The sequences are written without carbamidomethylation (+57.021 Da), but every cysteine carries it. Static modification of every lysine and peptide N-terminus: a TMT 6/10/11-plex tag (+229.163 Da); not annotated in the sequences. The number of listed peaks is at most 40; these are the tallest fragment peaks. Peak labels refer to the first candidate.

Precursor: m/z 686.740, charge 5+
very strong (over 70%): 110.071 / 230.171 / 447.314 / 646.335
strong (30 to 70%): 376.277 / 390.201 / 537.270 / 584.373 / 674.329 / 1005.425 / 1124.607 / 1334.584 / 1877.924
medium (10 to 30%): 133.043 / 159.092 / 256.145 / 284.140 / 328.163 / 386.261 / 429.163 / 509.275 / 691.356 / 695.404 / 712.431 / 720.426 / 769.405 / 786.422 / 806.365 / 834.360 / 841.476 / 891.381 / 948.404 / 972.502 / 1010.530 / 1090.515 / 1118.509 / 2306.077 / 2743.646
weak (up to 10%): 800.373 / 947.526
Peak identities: 376.277 = y1, 447.314 = y2, 584.373 = y3, 712.431 = y4, 841.476 = y5, 1124.607 = y7, 390.201 = b1, 537.270 = b2, 674.329 = b3, 834.360 = b4, 891.381 = b5, 948.404 = b6, 1005.425 = b7, 1118.509 = b8, 1334.584 = b10, 1877.924 = b12, 2306.077 = b16, 695.404 = y4-NH3, 1010.530 = y6-NH3, 509.275 = a2, 646.335 = a3, 806.365 = a4, 1090.515 = a8, 256.145 = internal-PW-CO, 284.140 = internal-PW, 429.163 = internal-PSED, 110.071 = imm(H), 133.043 = imm(C(cam)), 159.092 = imm(W), 230.171 = intact tag
Proposed sequence: CFHCGGGLTDWKPSEDPWEQHAK
Confidence: 0.99
Other contenders: none found
PTMs: only the fixed ones
Backbone bonds with an ion: 16 of 22
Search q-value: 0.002
Measured neutral mass: 3428.664 Da
Order taken from the database: T9-D10, W11-K12, P13-D16, P17-W18

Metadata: Sample: Homo sapiens. The sample: strain: iPSC line with NKX2-1 GFP and SFTPC tdTomato reporters; material: iPSC-derived alveolar epithelial type 2 cells; genotype: doxycycline-inducible KRAS G12D in AAVS1; extract: whole proteome; tmt mix: doxycycline vs vehicle. Proteins were digested with trypsin. MS used: Q Exactive HF-X. Processing: isotope clusters collapsed and converted to charge 1; other peaks left as measured.